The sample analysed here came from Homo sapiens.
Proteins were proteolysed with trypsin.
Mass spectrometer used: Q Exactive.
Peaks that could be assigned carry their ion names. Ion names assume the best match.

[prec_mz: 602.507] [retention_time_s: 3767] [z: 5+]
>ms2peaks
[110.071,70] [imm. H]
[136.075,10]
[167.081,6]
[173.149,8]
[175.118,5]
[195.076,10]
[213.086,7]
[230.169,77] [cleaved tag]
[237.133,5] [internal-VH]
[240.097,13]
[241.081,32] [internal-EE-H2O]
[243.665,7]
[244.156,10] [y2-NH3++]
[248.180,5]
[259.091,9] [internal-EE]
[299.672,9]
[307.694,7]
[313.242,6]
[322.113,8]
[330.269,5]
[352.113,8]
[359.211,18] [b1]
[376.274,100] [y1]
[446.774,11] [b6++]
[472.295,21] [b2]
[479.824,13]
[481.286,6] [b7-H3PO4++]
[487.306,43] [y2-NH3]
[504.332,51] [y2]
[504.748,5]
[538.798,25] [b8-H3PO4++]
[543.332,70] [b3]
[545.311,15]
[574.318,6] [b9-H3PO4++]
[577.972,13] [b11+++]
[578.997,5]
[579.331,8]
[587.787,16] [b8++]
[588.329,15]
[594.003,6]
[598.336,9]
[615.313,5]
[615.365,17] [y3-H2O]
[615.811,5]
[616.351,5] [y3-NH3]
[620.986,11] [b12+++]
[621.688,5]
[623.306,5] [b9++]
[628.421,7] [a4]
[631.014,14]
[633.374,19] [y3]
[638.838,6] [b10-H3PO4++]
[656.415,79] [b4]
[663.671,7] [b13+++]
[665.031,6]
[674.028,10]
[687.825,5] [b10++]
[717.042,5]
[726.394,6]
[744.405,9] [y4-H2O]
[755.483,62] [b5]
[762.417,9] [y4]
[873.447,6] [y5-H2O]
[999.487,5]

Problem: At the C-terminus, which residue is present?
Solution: Lysine, i.e. K.

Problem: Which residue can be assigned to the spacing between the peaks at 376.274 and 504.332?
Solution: A gap of 128.058 fits glutamine (Q), residue mass 128.059.

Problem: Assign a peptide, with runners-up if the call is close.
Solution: [+229.1629]-EIAIVHS[+79.9663]DAEK[+229.1629]EQEEEEQK[+229.1629]
Assignment confidence: confident, 99%
Close rivals: nothing close

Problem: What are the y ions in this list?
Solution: y1, y2, y3 and y4.

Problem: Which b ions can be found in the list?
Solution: b1, b2, b3, b4, b5, b6, b8, b9, b10, b11, b12 and b13.

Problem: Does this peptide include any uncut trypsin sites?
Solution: Missed sites: 1, after K11.

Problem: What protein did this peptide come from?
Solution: Pinin (PNN, Q9H307), residues 341 to 359.